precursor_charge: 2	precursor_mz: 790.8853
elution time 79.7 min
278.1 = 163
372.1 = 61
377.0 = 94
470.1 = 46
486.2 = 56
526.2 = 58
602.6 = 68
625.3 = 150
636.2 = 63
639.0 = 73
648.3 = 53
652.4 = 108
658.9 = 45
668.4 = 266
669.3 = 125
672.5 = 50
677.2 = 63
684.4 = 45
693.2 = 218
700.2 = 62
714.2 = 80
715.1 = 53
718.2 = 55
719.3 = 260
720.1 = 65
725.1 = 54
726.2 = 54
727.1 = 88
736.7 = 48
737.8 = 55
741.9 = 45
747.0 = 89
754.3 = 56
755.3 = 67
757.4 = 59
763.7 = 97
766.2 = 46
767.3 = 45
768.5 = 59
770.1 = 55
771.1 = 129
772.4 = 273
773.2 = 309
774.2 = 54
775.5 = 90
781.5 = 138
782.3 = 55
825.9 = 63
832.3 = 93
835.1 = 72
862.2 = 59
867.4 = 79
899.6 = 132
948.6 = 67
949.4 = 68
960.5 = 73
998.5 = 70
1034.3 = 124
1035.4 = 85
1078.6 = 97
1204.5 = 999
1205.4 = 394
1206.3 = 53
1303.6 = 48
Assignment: M[Dioxidation]NVPFQLADSALDK, probability 0.85 / anything else, probability 0.15
Chemical formula: C68H109N17O24S | Error: +0.5 ppm | Backbone bonds with an ion: 6 of 13 | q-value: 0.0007 | Taxon: Escherichia coli | Precursor neutral mass: 1579.756 Da | Stretches of unproven order: M1-N2, P4-F5, D9-K14
Annotation:
y6+ 648.3
y7+ 719.3
y8+ 832.3
y9+ 960.5
y11+ 1204.5
y12+ 1303.6
y12++ 652.4
b2+ 278.1
b3+ 377.0
b7+ 862.2
parent-H2O++ 781.5
y7+ 13C 720.1
y11+ 13C 1205.4

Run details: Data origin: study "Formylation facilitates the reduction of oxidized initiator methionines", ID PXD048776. Taxonomy: Escherichia coli. Conditions of this sample: method: C18 nanoLC, Orbitrap Fusion Lumos, positive mode, DDA CID. The protease used was trypsin. Fragment ions were generated by CID. MS2 resolution: low (0.5 m/z tolerance).